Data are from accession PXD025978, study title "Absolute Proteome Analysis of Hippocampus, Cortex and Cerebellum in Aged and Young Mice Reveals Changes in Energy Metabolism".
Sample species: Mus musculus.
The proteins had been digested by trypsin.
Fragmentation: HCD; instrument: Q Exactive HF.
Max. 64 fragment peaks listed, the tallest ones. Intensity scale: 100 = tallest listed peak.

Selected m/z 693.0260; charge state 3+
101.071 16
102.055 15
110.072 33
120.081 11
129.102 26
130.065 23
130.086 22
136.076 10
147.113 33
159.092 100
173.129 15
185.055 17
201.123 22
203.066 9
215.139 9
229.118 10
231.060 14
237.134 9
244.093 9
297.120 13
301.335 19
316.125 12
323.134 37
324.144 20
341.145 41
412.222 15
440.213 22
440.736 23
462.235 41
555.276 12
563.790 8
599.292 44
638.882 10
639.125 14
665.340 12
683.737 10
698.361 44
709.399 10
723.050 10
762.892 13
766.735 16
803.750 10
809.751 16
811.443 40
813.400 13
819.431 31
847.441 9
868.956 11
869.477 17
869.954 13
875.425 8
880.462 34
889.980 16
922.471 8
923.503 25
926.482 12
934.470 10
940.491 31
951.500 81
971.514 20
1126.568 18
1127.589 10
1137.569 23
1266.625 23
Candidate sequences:
1. (pyro)-QTQVLRNGAWEIVHWEK, probability 99%
Precursor error: +1.0 ppm
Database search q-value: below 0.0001
From protein: Phospholipid-transporting ATPase IA (Atp8a1, P70704)
Order not fixed by the main ion series: Q1-Q3, W15-E16
Fragment assignments: imm. W 159.09, b9 951.50, y5 698.36, y4 599.29, y3 462.24, b3 341.15, y6 811.44, b3-H2O 323.13, b8 880.46, y1 147.11, imm. H 110.07, y7 940.49, y13²⁺ 819.43, y1-H2O 129.10, a9 923.50, b11 1266.63, b8²⁺ 440.74, b10 1137.57, y1-NH3 130.09, b4 440.21, int. HW 324.14, y8 1126.57, imm. Q 101.07, imm. E 102.06, b7²⁺ 412.22, y12²⁺ 762.89, y8-NH3²⁺ 555.28, y14²⁺ 868.96, b9-NH3 934.47, b6 709.40, int. VH 237.13, y8²⁺ 563.79, y7-H2O 922.47